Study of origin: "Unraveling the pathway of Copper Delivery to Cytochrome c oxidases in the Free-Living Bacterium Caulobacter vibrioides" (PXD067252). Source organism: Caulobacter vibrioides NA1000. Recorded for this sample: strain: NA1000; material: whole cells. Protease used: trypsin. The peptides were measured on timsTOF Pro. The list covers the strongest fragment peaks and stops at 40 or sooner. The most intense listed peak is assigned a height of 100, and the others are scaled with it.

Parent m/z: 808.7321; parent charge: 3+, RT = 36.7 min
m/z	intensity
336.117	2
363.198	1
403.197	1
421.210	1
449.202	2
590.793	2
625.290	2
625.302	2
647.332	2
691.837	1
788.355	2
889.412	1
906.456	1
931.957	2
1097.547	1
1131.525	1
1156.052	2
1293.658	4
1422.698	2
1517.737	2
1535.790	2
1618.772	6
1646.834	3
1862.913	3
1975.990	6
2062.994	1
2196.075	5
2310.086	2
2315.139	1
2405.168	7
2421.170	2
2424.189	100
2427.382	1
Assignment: LDGYITDKHHLELTYFDTSR (near certain, 99%)
Modifications: none
Calculated mass: 2423.1757 Da
Bond coverage: 13 of 19
Protein: OAR protein (CCNA_00974, A0A0H3C6X0)
Residues: 356-375
Order taken from the database: G3-Y4, T6-D7, F16-D17, T18-R20
Peak labels:
- parent, 2424.189
- y16, 1975.990
- y18, 2196.075
- b11, 1293.658
- y13, 1646.834
- y15, 1862.913
- b10^2+, 590.793
- b12, 1422.698
- y5, 625.290
- b11^2+, 647.332
- y15^2+, 931.957
- b4, 449.202
- y19^2+, 1156.052
- b13, 1535.790
- internal DGY, 336.117
- y6, 788.355
- y7, 889.412
- y3, 363.198
- y9, 1131.525
- a4, 421.210
- b8, 906.456